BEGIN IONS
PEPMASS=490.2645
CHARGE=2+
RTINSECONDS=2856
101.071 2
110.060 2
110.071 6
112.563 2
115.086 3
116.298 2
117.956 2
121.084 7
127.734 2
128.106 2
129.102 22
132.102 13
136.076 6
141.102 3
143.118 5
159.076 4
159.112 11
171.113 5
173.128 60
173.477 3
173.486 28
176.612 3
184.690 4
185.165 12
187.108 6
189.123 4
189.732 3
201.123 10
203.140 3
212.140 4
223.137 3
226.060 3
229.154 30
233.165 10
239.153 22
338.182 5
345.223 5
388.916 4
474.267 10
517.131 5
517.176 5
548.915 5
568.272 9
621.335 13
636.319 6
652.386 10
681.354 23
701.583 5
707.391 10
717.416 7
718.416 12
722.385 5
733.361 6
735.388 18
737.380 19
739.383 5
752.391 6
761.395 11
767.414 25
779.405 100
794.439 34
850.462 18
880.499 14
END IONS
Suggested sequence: SLGTFERAV [0.99]
PTMs: none; Share of listed intensity explained: 32%; Bond coverage: 6 of 8; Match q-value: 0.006; Species: Homo sapiens; Neutral mass: 978.514 Da
Peaks accounted for: y2 (189.123); y3 (345.223); y4 (474.267); y5 (621.335); y6 (722.385); y7 (779.405); b2 (201.123); y2-H2O (171.113); y7-H2O (761.395); a2 (173.128)

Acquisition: Sample from Homo sapiens. Enzyme: none (no digestion step). Instrument for these spectra: Orbitrap Fusion.